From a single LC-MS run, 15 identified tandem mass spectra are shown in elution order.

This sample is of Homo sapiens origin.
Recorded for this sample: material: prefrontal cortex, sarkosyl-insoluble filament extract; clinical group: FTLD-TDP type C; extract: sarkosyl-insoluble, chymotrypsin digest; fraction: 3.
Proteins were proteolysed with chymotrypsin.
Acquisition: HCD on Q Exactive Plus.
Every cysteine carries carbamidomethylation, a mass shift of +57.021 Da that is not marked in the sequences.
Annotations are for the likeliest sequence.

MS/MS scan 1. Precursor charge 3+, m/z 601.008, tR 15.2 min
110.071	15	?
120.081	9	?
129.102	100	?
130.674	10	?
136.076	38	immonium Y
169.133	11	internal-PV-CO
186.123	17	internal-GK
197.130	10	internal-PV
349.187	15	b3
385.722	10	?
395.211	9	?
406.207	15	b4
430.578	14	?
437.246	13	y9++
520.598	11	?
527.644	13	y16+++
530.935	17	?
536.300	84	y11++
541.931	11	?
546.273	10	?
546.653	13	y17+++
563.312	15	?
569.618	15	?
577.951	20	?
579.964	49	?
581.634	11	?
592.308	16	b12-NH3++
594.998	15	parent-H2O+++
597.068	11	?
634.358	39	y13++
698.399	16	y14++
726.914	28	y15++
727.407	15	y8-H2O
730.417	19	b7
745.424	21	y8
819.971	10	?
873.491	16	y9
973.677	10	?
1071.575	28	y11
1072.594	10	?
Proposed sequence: YGKGKPVPTQGSRKGGAL
Probability correct: 90%
Formula: C79H133N25O23
Bonds covered: 8 of 17
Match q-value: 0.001

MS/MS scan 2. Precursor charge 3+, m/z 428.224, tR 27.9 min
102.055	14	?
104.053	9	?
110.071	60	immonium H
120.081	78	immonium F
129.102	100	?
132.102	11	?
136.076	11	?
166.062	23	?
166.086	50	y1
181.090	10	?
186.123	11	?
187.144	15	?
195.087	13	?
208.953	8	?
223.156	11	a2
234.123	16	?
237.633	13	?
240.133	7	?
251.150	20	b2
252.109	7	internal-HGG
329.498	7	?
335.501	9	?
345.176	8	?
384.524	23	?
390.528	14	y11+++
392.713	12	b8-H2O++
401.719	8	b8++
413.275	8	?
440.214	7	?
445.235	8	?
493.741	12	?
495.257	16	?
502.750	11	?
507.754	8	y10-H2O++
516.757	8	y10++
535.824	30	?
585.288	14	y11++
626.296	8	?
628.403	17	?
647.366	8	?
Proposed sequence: IHGGHTAKISDF
Probability correct: 90%
Formula: C57H87N17O17
Bonds covered: 4 of 11
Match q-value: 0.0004

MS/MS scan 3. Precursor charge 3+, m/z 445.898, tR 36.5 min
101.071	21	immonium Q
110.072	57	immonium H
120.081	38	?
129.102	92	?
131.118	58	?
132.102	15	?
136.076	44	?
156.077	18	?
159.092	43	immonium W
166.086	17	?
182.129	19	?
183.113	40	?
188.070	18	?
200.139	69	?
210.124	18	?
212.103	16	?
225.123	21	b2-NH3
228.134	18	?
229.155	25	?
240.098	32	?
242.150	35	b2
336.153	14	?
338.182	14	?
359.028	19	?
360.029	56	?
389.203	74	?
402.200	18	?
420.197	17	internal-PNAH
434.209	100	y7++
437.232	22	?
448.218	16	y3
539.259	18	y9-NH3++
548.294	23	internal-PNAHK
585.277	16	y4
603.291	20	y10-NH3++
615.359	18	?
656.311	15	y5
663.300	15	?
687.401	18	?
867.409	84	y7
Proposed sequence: LQQVPNAHKDW
Probability correct: 99%
Formula: C60H90N18O17
Bonds covered: 5 of 10
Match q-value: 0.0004

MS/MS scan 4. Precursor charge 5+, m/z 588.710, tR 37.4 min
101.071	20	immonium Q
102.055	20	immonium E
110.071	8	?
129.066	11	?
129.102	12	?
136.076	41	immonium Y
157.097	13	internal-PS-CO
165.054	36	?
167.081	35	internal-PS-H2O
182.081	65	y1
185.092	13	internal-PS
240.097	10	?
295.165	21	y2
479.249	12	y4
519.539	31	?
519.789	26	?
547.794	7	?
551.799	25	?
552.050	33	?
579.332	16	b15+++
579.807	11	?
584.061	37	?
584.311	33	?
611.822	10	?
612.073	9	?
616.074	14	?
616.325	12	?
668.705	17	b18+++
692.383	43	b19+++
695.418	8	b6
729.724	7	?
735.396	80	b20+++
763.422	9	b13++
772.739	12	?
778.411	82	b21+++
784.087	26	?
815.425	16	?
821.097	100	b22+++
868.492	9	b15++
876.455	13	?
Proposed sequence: IARKPEDRSSEKKPLPGNAEEQPSLY
Probability correct: 90%
Formula: C127H207N37O43
Bonds covered: 10 of 25
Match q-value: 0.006

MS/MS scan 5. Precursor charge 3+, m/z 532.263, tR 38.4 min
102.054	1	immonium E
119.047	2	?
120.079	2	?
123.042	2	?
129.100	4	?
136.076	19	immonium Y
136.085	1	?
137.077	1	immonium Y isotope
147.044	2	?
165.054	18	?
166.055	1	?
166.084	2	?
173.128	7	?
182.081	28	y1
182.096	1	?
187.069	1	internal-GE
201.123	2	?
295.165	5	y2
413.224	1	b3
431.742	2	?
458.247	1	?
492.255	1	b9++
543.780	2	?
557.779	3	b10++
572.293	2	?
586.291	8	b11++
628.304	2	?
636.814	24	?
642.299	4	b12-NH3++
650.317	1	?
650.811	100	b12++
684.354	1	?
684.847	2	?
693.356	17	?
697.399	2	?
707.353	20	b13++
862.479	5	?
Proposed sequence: RQQQAGRSAMGELY
Probability correct: 90%
Formula: C65H107N23O22S
Bonds covered: 6 of 13
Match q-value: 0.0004

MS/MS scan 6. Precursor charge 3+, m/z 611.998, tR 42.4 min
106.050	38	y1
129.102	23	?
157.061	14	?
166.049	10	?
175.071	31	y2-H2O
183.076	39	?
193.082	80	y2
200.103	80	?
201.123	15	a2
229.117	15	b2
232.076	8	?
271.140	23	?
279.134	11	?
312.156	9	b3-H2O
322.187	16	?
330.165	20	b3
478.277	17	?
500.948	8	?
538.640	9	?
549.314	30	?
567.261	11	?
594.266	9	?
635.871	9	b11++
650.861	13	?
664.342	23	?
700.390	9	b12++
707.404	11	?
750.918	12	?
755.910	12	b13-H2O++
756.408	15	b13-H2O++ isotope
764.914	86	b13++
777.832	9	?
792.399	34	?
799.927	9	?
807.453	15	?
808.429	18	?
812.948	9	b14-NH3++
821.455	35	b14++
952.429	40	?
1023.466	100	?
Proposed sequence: LDTLKKLNKTDEEISS
Probability correct: 90%
Formula: C78H136N20O30
Bonds covered: 7 of 15
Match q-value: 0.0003

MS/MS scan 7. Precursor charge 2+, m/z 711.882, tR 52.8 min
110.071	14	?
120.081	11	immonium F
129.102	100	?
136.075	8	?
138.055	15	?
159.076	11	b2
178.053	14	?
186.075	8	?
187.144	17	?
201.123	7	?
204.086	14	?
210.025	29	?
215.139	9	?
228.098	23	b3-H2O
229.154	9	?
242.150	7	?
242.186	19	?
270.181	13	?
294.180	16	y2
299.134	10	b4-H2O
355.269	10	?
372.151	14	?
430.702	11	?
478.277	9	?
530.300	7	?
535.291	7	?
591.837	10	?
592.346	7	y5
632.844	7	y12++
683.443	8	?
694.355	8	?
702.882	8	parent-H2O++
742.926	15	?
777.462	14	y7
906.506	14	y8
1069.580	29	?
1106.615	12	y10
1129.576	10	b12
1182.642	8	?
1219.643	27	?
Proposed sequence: ASSASLEGKGQLKF
Probability correct: 90%
Formula: C62H103N17O21
Bonds covered: 6 of 13
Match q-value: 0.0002

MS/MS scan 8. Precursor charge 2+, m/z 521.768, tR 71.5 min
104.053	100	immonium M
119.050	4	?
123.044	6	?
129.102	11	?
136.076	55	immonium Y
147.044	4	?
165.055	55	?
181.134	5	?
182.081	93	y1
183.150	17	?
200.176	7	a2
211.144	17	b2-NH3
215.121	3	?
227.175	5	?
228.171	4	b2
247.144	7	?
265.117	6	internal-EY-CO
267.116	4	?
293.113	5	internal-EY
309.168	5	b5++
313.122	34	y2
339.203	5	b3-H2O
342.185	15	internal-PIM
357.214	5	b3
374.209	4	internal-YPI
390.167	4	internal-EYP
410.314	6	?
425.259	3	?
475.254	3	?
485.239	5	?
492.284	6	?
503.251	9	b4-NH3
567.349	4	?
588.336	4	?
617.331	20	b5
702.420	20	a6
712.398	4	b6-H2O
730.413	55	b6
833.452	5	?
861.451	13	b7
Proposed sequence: KVEYPIMY
Probability correct: 99%
Formula: C50H75N9O13S
Bonds covered: 5 of 7
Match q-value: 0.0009

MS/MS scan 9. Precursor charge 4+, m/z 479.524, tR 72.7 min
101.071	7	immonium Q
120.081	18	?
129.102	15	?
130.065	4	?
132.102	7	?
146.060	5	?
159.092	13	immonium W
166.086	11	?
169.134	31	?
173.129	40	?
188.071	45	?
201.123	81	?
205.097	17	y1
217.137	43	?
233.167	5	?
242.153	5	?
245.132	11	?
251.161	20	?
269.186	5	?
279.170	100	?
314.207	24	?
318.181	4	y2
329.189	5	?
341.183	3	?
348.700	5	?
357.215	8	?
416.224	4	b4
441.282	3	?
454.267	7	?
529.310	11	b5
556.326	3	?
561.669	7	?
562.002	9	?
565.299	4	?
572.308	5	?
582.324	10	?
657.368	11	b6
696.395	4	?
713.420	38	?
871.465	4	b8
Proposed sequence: ATRSIQVDGKTIKAQIW
Probability correct: 90%
Formula: C85H143N25O25
Bonds covered: 6 of 16
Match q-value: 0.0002

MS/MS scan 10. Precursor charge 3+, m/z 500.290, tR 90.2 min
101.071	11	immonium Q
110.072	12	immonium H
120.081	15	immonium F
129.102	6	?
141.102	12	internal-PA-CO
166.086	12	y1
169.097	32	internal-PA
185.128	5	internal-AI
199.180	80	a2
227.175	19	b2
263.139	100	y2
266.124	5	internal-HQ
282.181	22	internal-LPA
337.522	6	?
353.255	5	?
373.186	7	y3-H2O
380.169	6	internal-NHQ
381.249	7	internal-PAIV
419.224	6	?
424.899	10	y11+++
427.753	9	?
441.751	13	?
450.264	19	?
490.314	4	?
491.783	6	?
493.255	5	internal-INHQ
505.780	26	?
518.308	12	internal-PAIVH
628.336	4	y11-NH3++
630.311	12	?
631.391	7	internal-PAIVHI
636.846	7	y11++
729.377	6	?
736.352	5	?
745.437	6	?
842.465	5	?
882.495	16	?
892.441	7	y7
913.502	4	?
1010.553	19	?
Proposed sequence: LLPAIVHINHQPF
Probability correct: 90%
Formula: C72H111N19O16
Bonds covered: 4 of 12
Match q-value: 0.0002

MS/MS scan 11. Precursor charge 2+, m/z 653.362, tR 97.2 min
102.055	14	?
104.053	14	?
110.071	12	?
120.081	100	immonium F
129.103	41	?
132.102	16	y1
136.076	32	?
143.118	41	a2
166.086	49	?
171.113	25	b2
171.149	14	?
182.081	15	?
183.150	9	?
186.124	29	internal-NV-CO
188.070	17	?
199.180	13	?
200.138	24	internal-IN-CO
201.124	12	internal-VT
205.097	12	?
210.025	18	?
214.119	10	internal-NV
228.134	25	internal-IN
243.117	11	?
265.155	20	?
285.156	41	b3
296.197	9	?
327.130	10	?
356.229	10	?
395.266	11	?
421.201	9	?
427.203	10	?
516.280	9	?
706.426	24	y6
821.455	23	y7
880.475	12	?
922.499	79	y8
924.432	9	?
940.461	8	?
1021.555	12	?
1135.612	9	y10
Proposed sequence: GINVTDFTRGIL
Probability correct: 99%
Formula: C58H96N16O18
Bonds covered: 6 of 11
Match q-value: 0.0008

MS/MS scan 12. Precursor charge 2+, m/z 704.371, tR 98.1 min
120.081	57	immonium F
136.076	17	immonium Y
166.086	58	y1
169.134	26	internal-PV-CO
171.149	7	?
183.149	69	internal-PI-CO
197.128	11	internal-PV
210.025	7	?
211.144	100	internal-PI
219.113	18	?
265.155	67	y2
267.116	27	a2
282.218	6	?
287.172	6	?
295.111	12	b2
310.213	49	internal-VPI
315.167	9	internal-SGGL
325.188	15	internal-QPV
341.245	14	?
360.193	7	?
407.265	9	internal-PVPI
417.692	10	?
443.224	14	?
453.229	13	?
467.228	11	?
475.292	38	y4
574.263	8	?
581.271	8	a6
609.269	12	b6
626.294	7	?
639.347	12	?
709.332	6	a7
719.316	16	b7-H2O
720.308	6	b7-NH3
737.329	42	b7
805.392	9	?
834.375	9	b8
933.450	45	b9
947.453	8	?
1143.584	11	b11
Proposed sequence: YMSGGLQPVPIVF
Probability correct: 99%
Formula: C67H102N14O17S
Bonds covered: 7 of 12
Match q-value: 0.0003

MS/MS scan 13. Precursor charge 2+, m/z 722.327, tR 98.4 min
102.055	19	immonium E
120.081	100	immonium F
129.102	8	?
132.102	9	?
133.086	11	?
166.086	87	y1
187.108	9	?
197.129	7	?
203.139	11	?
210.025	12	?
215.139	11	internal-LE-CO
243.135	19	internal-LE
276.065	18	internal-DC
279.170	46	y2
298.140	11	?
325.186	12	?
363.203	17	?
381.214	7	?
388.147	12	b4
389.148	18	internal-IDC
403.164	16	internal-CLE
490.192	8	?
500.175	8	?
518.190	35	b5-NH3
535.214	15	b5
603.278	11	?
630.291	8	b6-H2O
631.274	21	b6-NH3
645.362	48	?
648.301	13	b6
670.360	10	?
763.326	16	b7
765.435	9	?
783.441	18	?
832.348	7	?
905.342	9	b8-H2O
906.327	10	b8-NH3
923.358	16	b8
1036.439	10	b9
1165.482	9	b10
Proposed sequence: NGTDFIDCLEIF
Probability correct: 99%
Formula: C64H94N14O22S
Bonds covered: 8 of 11
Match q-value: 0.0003

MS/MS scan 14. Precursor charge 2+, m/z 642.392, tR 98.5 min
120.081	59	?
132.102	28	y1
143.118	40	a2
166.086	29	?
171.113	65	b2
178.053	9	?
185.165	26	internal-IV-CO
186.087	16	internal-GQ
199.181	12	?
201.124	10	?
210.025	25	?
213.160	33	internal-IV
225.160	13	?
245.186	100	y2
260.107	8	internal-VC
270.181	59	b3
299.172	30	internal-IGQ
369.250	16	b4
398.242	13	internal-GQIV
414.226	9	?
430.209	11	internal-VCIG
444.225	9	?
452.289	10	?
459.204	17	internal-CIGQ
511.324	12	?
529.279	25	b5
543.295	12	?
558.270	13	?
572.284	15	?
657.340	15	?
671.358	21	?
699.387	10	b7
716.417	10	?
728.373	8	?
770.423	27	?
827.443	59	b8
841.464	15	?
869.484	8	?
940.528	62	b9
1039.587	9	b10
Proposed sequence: AVVVCIGQIVLL
Probability correct: 99%
Formula: C59H106N14O15S
Bonds covered: 9 of 11
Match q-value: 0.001

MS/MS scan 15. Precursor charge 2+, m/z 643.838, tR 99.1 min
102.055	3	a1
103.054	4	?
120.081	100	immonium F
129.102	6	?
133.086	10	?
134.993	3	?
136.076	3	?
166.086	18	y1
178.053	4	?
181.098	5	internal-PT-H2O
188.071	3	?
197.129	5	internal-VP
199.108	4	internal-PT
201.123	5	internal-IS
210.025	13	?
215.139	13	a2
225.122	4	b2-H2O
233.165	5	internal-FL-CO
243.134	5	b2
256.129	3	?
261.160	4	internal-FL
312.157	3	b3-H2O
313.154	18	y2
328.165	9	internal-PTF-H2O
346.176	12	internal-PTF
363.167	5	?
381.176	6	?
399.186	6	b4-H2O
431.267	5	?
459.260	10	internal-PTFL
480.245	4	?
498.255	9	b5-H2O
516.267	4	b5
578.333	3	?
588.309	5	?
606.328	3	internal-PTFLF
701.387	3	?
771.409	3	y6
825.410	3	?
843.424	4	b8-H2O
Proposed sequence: EISSVPTFLFF
Probability correct: 90%
Formula: C64H91N11O17
Bonds covered: 4 of 10
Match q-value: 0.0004